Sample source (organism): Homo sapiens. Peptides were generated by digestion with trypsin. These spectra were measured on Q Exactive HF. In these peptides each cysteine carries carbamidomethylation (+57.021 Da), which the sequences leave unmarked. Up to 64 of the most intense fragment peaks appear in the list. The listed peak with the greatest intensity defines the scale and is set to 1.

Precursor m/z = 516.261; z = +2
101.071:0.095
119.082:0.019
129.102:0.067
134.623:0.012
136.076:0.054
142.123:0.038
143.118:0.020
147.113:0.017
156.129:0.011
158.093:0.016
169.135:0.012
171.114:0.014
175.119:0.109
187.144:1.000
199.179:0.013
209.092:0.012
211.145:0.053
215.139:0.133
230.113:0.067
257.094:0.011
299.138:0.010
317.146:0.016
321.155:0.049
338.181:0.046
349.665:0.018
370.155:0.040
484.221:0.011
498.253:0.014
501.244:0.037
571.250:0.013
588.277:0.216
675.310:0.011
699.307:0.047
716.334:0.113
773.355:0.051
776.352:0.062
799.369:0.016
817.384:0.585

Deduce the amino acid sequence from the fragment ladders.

The precursor ion (m/z 516.261, charge 2+) has a neutral mass of 1030.507 Da.

Starting from water plus a proton (19.018), the y series reads from the C-terminus:
y1 175.119: +156.101 = R
y2 338.181: +163.062 = Y
y3 501.244: +163.063 = Y
y4 588.277: +87.033 = S
y5 716.334: +128.057 = Q
y6 817.384: +101.050 = T
Whole peptide (MH+) minus the last y ion: 214.13 = tentatively L/I + T, order unknown

Combined: (214.13 Da)TQSYYR. These steps give only the mass of each gap.

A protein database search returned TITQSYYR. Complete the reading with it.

Gap 214.13 -> TI (214.132)
Its calculated mass is 1030.508 Da, and the precursor gives 1030.507.

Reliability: confident
Fragment assignments: 101.071 = imm Q; 136.076 = imm Y; 158.093 = y1-NH3+; 175.119 = y1+; 187.144 = a2+; 215.139 = b2+; 230.113 = internal TQ; 317.146 = internal TQS; 321.155 = y2-NH3+; 338.181 = y2+; 349.665 = y5-H2O++; 484.221 = y3-NH3+; 501.244 = y3+; 571.250 = y4-NH3+; 588.277 = y4+; 699.307 = y5-NH3+; 716.334 = y5+; 799.369 = y6-H2O+; 817.384 = y6+